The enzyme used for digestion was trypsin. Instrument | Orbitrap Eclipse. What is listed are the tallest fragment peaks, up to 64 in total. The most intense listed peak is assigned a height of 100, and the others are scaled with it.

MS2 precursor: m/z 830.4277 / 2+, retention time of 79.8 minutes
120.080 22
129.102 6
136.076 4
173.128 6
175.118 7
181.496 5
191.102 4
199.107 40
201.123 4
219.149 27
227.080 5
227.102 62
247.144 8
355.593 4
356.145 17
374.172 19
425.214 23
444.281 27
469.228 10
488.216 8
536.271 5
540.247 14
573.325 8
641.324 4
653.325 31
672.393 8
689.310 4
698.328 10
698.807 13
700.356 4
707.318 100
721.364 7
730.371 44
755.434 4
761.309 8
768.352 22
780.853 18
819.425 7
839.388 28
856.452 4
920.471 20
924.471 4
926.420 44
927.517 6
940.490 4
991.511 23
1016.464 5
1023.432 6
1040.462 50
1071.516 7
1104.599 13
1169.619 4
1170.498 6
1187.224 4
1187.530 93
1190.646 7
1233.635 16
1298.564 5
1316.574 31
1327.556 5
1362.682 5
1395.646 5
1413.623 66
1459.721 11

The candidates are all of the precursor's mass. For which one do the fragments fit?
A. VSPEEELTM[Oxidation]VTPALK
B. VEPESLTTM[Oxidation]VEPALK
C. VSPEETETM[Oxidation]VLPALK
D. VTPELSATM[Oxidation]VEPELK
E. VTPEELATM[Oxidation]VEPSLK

E
b and y ions matched to peaks: 0 for A, 0 for B, 0 for C, 5 for D and 12 for E.

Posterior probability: 99%
Peaks accounted for:
y13++	730.371
y4	444.281
y9	991.511
y8	920.471
y11	1233.635
y10	1104.599
y13	1459.721
y6	672.393
y5	573.325
y13-H2O++	721.364
y7	819.425
a2	173.128
y1-H2O	129.102
y9-CH4SO	927.517
y12	1362.682
y7-CH4SO	755.434
b2	201.123
b9-CH4SO	924.471
Looks chimeric with: VFPEFNSADIDSYR, 2+, precursor 830.39. Ions: y1 175.118, b2 247.144, y3 425.214, y5 653.325, y6 768.352, y7 839.388, y8 926.420, y9 1040.462, y10 1187.530, y11 1316.574, y12 1413.623